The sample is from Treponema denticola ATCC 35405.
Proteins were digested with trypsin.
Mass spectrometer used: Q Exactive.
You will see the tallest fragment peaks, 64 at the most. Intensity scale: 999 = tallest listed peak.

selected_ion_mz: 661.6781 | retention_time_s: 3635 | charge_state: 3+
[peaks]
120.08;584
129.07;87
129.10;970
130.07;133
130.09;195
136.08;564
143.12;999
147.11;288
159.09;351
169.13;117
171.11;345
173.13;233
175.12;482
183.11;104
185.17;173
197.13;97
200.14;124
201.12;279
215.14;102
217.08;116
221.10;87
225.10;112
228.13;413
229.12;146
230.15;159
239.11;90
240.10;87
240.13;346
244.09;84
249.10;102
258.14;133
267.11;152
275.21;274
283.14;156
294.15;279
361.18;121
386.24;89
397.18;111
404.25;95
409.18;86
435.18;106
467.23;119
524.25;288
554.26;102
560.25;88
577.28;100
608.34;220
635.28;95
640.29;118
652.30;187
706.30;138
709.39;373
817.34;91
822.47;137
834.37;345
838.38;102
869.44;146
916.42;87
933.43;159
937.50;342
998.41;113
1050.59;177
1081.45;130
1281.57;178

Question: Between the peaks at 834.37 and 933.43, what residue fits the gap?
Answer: A difference of 99.06 is observed; it matches valine (V), residue mass 99.07.

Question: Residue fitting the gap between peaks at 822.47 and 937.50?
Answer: The match is aspartate (D): gap 115.03, residue mass 115.03.

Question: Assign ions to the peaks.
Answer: 120.08 [immonium F]; 129.10 [y1-H2O]; 130.09 [y1-NH3]; 136.08 [immonium Y]; 147.11 [y1]; 275.21 [y2]; 386.24 [y3-H2O]; 397.18 [b4-NH3]; 404.25 [y3]; 409.18 [b7-NH3++]; 435.18 [int TGFE]; 467.23 [b8++]; 560.25 [b5-NH3]; 577.28 [b5]; 608.34 [y5]; 709.39 [y6]; 817.34 [b7-NH3]; 822.47 [y7]; 834.37 [b7]; 916.42 [b8-NH3]; 933.43 [b8]; 937.50 [y8]; 1050.59 [y9]

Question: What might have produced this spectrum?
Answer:
#1 NGNKYEQVLDITGFEKK 99%
Likely also present: AVSIEHSIM[+15.9949]C[+57.0215]WQYADR, charge 3, m/z 661.30; its peaks: 171.11 [b2]; 175.12 [y1]; 258.14 [b3]; 361.18 [y3]; 524.25 [y4]; 652.30 [y5]; 838.38 [y6]; 998.41 [y7]